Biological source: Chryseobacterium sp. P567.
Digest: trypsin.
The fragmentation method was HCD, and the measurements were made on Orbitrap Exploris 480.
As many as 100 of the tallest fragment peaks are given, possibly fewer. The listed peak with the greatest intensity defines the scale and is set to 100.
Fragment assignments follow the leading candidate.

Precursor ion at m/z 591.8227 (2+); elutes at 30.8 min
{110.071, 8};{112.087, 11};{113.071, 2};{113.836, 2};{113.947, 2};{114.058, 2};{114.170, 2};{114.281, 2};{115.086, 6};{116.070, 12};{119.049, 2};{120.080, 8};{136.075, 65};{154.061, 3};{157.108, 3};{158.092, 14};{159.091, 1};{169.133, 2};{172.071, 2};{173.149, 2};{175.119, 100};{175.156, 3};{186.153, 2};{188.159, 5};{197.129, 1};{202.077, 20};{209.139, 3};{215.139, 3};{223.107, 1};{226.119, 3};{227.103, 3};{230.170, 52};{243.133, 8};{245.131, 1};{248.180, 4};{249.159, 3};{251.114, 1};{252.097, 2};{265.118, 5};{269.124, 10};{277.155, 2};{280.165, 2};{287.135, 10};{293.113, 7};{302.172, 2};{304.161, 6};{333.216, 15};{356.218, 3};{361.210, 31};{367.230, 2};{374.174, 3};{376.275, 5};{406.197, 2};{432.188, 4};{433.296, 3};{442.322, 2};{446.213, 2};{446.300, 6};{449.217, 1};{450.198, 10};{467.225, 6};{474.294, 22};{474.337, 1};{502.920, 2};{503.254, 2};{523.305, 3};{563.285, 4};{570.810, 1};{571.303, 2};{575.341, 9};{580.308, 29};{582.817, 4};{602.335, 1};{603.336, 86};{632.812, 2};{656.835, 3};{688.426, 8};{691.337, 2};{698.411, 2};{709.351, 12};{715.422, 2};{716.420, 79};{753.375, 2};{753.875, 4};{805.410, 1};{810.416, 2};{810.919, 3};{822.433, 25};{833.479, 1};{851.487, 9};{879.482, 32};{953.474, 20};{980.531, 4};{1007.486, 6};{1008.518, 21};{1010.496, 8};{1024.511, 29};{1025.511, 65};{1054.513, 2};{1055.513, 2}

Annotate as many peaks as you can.
175.12 (y1 +R); 304.16 (y2 +E); 467.23 (y3 +Y); 580.31 (y4 +L); 709.35 (y5 +E); 822.43 (y6 +I); 361.21 (b1 +(tmt)-M); 474.29 (b2 +I); 603.34 (b3 +E); 716.42 (b4 +L); 879.48 (b5 +Y); 1008.52 (b6 +E); 157.11 (y1-H2O); 158.09 (y1-NH3); 287.14 (y2-NH3); 449.22 (y3-H2O); 450.20 (y3-NH3); 563.29 (y4-NH3); 691.34 (y5-H2O); 805.41 (y6-NH3); 698.41 (b4-H2O); 333.22 (a1); 446.30 (a2); 575.34 (a3); 688.43 (a4); 851.49 (a5); 980.53 (a6); 582.82 (parent-H2O^2+); 215.14 (int IE-CO); 243.13 (int IE); 249.16 (int LY-CO); 265.12 (int YE-CO); 277.16 (int LY); 293.11 (int YE); 356.22 (int IEL); 406.20 (int ELY); 112.09 (immonium R-NH3); 136.08 (immonium Y); 230.17 (cleaved tag)

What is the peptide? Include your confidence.
(tmt)-MIELYER
ID confidence: almost certain